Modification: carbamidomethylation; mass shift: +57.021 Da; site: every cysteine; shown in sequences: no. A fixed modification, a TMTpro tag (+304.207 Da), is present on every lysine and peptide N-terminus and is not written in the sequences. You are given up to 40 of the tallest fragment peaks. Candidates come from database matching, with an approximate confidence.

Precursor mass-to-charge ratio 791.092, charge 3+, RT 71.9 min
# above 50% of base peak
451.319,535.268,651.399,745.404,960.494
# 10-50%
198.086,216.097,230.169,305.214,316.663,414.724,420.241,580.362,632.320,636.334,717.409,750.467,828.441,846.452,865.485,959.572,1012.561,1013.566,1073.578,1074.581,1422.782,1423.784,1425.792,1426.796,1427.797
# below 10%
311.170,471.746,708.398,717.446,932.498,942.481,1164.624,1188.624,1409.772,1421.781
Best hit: DDPLTNLNTAFDVAEK, 99%
Mods: only the fixed ones
Formula: C92[13C]14H169N21[15N]4O35
Calculated mass: 2370.2564 Da
Intensity explained: 61%
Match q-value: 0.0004
Observed mass: 2370.254 Da
Residues whose order the peaks leave open: N8-A10, F11-D12
Peak identities: 198.086 is TN-H2O internal; 216.097 is TN internal; 305.214 is intact tag; 420.241 is b1; 451.319 is y1; 535.268 is b2; 580.362 is y2; 632.320 is b3; 651.399 is y3; 717.409 is a4; 745.404 is b4; 750.467 is y4; 828.441 is b5-H2O; 846.452 is b5; 932.498 is a6; 942.481 is b6-H2O; 960.494 is b6; 1012.561 is y6; 1013.566 is y6 M+1; 1073.578 is b7

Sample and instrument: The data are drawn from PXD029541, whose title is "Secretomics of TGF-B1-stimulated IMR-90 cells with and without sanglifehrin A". Taxonomy: Homo sapiens. Sample conditions: strain: IMR-90; material: lung fibroblast culture supernatant (secretome); method: TMT multiplexed, Orbitrap Fusion Lumos; extract: tryptic peptides. The proteins underwent trypsin digestion.